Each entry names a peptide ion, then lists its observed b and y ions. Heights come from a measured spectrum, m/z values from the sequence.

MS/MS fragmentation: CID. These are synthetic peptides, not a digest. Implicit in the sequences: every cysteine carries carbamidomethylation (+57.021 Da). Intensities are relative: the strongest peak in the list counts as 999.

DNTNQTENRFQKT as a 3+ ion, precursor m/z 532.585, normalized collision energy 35
1. 230.077 <208> b2
2. 331.125 <42> b3
3. 397.219 <166> y6^2
4. 445.168 <250> b4
5. 461.741 <83> y7^2
6. 512.265 <500> y8^2
7. 523.287 <83> y4
8. 576.294 <291> y9^2
9. 633.315 <500> y10^2
10. 674.797 <500> b11^2
11. 683.839 <999> y11^2
12. 738.845 <83> b12^2

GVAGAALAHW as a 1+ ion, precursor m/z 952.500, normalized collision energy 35
1. 342.156 <150> y2
2. 413.193 <90> y3
3. 427.230 <30> b6
4. 526.277 <60> y4
5. 540.314 <70> b7
6. 597.314 <60> y5
7. 611.351 <140> b8
8. 668.352 <50> y6
9. 725.373 <100> y7
10. 748.410 <999> b9
11. 796.410 <120> y8

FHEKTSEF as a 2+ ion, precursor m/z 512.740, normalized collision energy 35
1. 166.086 <100> y1
2. 285.135 <689> b2
3. 295.129 <20> y2
4. 365.680 <20> b6^2
5. 370.677 <20> y6^2
6. 382.161 <10> y3
7. 414.177 <140> b3
8. 430.201 <320> b7^2
9. 439.206 <999> y7^2
10. 483.209 <30> y4
11. 542.272 <30> b4
12. 611.304 <150> y5
13. 643.320 <40> b5
14. 730.352 <40> b6
15. 740.346 <839> y6
16. 859.394 <160> b7
17. 877.405 <30> y7

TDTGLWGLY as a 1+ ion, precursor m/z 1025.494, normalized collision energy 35
1. 318.130 <60> b3
2. 375.151 <90> b4
3. 488.235 <150> b5
4. 538.266 <140> y4
5. 651.350 <999> y5
6. 674.314 <260> b6
7. 708.372 <60> y6
8. 731.336 <100> b7
9. 809.419 <559> y7
10. 844.420 <869> b8
11. 924.446 <110> y8

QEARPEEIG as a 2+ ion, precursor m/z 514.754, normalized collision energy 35
1. 189.123 <182> y2
2. 258.108 <91> b2
3. 356.175 <91> b6^2
4. 386.203 <182> y7^2
5. 420.696 <182> b7^2
6. 450.725 <363> y8^2
7. 477.238 <999> b8^2
8. 544.261 <182> y5
9. 771.400 <182> y7
10. 840.385 <182> b7

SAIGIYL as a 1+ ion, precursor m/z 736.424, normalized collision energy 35
1. 272.160 <20> b3
2. 295.165 <60> y2
3. 329.182 <240> b4
4. 408.249 <20> y3
5. 442.266 <999> b5
6. 465.271 <70> y4
7. 578.355 <310> y5
8. 605.329 <929> b6

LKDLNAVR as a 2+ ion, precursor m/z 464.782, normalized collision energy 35
1. 175.119 <30> y1
2. 242.186 <120> b2
3. 274.187 <20> y2
4. 345.224 <30> y3
5. 357.213 <70> b3
6. 408.240 <310> y7^2
7. 459.267 <80> y4
8. 572.352 <150> y5
9. 687.378 <999> y6
10. 754.446 <30> b7
11. 815.473 <20> y7

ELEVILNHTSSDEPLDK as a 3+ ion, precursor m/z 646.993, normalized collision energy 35
1. 243.134 <20> b2
2. 372.177 <10> b3
3. 402.193 <20> y7^2
4. 471.245 <20> b4
5. 472.277 <40> y4
6. 496.233 <10> y9^2
7. 525.285 <10> b9^2
8. 564.762 <50> y10^2
9. 568.801 <20> b10^2
10. 584.329 <30> b5
11. 601.319 <30> y5
12. 612.317 <20> b11^2
13. 621.784 <330> y11^2
14. 669.830 <80> b12^2
15. 678.326 <999> y12^2
16. 697.413 <10> b6
17. 716.346 <40> y6
18. 734.868 <959> y13^2
19. 784.402 <230> y14^2
20. 803.378 <100> y7
21. 811.456 <30> b7
22. 848.923 <270> y15^2
23. 890.410 <30> y8
24. 991.458 <20> y9

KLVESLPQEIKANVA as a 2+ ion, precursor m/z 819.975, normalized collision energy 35
1. 341.255 <40> b3
2. 374.203 <20> y4
3. 470.297 <60> b4
4. 485.272 <30> y9^2
5. 502.298 <190> y5
6. 512.787 <10> b9^2
7. 541.814 <20> y10^2
8. 557.329 <60> b5
9. 569.329 <20> b10^2
10. 585.330 <10> y11^2
11. 615.382 <120> y6
12. 633.377 <20> b11^2
13. 649.851 <60> y12^2
14. 668.895 <130> b12^2
15. 670.413 <819> b6
16. 699.385 <30> y13^2
17. 725.917 <380> b13^2
18. 744.425 <70> y7
19. 755.927 <70> y14^2
20. 767.466 <90> b7
21. 775.451 <539> b14^2
22. 872.484 <20> y8
23. 895.525 <80> b8
24. 969.536 <999> y9
25. 1024.567 <220> b9
26. 1082.620 <80> y10
27. 1137.651 <559> b10
28. 1169.652 <150> y11
29. 1265.746 <110> b11
30. 1298.695 <90> y12
31. 1336.783 <40> b12
32. 1397.763 <60> y13
33. 1510.848 <30> y14

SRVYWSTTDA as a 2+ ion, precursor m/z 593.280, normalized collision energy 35
1. 205.082 <110> y2
2. 244.140 <40> b2
3. 306.130 <120> y3
4. 343.209 <40> b3
5. 407.177 <120> y4
6. 440.719 <40> b7^2
7. 491.243 <90> b8^2
8. 494.209 <420> y5
9. 506.272 <260> b4
10. 548.757 <999> b9^2
11. 549.764 <40> y9^2
12. 680.289 <230> y6
13. 692.352 <629> b5
14. 779.383 <190> b6
15. 843.352 <40> y7
16. 880.431 <240> b7
17. 942.420 <30> y8
18. 981.479 <310> b8
19. 1096.506 <10> b9

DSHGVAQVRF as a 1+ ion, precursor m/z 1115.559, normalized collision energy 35
1. 496.215 <10> b5
2. 567.252 <20> b6
3. 695.311 <40> b7
4. 776.441 <30> y7
5. 794.379 <40> b8
6. 913.500 <30> y8
7. 950.480 <70> b9
8. 1000.532 <999> y9